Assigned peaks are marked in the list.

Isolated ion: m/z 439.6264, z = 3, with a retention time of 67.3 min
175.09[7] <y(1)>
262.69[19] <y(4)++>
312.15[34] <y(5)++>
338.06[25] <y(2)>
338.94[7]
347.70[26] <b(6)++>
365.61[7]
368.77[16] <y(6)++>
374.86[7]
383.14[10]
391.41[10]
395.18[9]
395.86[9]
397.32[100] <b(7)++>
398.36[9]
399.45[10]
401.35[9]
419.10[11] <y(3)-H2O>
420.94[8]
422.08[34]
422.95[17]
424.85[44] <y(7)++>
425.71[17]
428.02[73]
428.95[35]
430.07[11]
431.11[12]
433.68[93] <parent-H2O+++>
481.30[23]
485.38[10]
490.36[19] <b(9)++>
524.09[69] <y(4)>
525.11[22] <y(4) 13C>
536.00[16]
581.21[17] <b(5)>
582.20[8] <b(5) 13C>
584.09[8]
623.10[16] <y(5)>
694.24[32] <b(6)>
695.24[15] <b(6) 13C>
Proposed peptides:
  KLLLLLVSVYR (high, 99%)
Mods: none
Calculated mass: 1315.8591 Da
Precursor mass error: -1.3 ppm
Explained intensity: 62%
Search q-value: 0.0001
Measured neutral mass: 1315.857 Da

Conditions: Cleavage enzyme: trypsin. The technique used to fragment the peptides was CID. Low-resolution MS/MS; allow 0.5 m/z on fragment masses.